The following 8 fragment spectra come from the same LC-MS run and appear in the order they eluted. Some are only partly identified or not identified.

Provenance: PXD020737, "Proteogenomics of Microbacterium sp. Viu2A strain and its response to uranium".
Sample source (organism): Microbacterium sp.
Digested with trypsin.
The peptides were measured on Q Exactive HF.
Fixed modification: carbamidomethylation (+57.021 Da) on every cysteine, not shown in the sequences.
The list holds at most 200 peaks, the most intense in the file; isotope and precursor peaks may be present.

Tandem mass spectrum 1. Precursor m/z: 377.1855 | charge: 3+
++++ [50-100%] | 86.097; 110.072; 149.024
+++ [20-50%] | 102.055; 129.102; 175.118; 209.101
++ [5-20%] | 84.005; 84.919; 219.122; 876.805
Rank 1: TNVAHDM(+15.99)LGR
Certainty: 0.60
Precursor neutral mass: 1128.535 Da
Explained peaks: {"86.10": "imm(L/I)", "110.07": "imm(H)", "175.12": "y(1)", "209.10": "internal-AH"}

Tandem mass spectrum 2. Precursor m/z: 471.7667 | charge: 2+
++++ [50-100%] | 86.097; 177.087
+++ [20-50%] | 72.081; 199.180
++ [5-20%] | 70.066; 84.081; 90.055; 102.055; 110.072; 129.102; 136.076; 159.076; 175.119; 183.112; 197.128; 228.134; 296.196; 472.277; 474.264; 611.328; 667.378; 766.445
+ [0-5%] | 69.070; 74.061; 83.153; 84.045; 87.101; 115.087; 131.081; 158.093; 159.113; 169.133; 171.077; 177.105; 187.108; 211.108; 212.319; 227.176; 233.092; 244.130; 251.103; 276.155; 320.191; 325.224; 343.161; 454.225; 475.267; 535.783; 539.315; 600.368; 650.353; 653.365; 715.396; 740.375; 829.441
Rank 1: LNDKPVVSA
Certainty: 0.99
Error: +0.7 ppm; Bond coverage: 6 of 8; Precursor neutral mass: 941.519 Da
Explained peaks: {"70.07": "imm(P)", "72.08": "imm(V)", "84.08": "imm(K-NH3)", "86.10": "imm(L/I)", "87.10": "imm(L/I) iso1", "90.06": "y(1)", "159.08": "y(2)-H2O", "159.11": "internal-VS-CO", "169.13": "internal-PV-CO", "177.09": "y(2)", "187.11": "internal-VS", "197.13": "internal-PV", "211.11": "b(2)-NH3", "228.13": "b(2)", "244.13": "internal-DK", "276.16": "y(3)", "296.20": "internal-PVV", "325.22": "internal-KPV", "343.16": "b(3)", "454.23": "b(4)-NH3", "600.37": "y(6)", "650.35": "b(6)-NH3", "667.38": "b(6)", "715.40": "y(7)", "766.45": "b(7)", "829.44": "y(8)"}

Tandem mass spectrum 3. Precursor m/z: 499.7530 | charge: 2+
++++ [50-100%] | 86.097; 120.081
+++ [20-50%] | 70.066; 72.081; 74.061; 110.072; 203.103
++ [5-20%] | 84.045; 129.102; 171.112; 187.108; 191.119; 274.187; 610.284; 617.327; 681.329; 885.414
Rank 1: IGFASSAM(+15.99)AK
Certainty: 0.90
Error: +1.2 ppm; Bond coverage: 4 of 9; Precursor neutral mass: 997.491 Da
Explained peaks: {"86.10": "imm(L/I)", "120.08": "imm(F)", "129.10": "y(1)-H2O", "171.11": "b(2)", "610.28": "y(6)", "617.33": "y(7)-CH4SO", "681.33": "y(7)", "885.41": "y(9)"}

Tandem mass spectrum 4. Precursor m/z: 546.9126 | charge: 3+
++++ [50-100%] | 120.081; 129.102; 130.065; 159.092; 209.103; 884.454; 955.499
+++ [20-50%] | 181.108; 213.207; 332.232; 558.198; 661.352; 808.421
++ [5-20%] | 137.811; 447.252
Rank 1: HM(+15.99)GTDWSFDVDGKK
Certainty: 0.90
Error: +1.0 ppm; Bond coverage: 5 of 13; Precursor neutral mass: 1637.716 Da
Explained peaks: {"120.08": "imm(F)", "129.10": "y(1)-H2O", "159.09": "imm(W)", "332.23": "y(3)", "447.25": "y(4)", "558.20": "b(5)", "661.35": "y(6)", "808.42": "y(7)"}

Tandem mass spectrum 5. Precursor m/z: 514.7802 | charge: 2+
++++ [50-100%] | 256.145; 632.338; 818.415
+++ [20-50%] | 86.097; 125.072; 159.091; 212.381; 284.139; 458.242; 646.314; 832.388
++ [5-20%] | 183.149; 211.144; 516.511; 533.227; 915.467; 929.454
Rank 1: IPWTENLR
Certainty: 0.90
Error: +0.7 ppm; Bond coverage: 3 of 7; Precursor neutral mass: 1027.546 Da
Explained peaks: {"86.10": "imm(L/I)", "159.09": "imm(W)", "183.15": "a(2)", "211.14": "b(2)", "256.15": "internal-PW-CO", "284.14": "internal-PW", "458.24": "y(7)²⁺", "632.34": "y(5)", "818.42": "y(6)", "915.47": "y(7)"}

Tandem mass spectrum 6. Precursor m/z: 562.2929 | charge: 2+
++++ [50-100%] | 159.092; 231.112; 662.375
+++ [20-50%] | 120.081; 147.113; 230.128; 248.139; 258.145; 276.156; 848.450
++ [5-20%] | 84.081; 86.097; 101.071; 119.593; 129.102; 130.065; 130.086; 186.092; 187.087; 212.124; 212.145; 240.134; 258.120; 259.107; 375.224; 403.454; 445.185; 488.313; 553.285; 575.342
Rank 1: QFWSSLVEK
Certainty: 0.99
Error: +0.3 ppm; Bond coverage: 7 of 8; Precursor neutral mass: 1122.571 Da
Explained peaks: {"84.08": "imm(K-NH3)", "86.10": "imm(L/I)", "101.07": "a(1)", "120.08": "imm(F)", "129.10": "y(1)-H2O", "130.09": "y(1)-NH3", "147.11": "y(1)", "159.09": "imm(W)", "248.14": "a(2)", "258.12": "b(2)-H2O", "258.15": "y(2)-H2O", "259.11": "b(2)-NH3", "276.16": "y(2)", "375.22": "y(3)", "445.19": "b(3)-NH3", "488.31": "y(4)", "553.29": "parent-H2O²⁺", "575.34": "y(5)", "662.38": "y(6)", "848.45": "y(7)"}

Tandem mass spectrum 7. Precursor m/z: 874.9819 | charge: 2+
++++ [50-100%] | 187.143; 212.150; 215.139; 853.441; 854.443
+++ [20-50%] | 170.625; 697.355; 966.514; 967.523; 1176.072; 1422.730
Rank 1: TLINNNIIGVTQGYTK
Certainty: 0.90
Error: +1.4 ppm; Bond coverage: 4 of 15; Precursor neutral mass: 1747.949 Da
Explained peaks: {"187.14": "a(2)", "215.14": "b(2)", "697.36": "y(6)", "853.44": "y(8)", "854.44": "y(8) iso1", "966.51": "y(9)", "967.52": "y(9) iso1"}

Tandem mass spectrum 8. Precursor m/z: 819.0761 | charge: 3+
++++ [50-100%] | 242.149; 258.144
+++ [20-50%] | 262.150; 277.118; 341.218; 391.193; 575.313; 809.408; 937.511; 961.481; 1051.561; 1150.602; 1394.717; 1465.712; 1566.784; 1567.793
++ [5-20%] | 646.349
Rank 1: SGIFEGNALTADEVNKYAALESR
Certainty: 0.99
Error: +1.5 ppm; Bond coverage: 12 of 22; Precursor neutral mass: 2454.206 Da
Explained peaks: {"258.14": "b(3)", "262.15": "y(2)", "277.12": "internal-FE", "391.19": "y(3)", "575.31": "y(5)", "646.35": "y(6)", "809.41": "y(7)", "937.51": "y(8)", "961.48": "y(18)²⁺", "1051.56": "y(9)", "1150.60": "y(10)", "1465.71": "y(13)", "1566.78": "y(14)", "1567.79": "y(14) iso1"}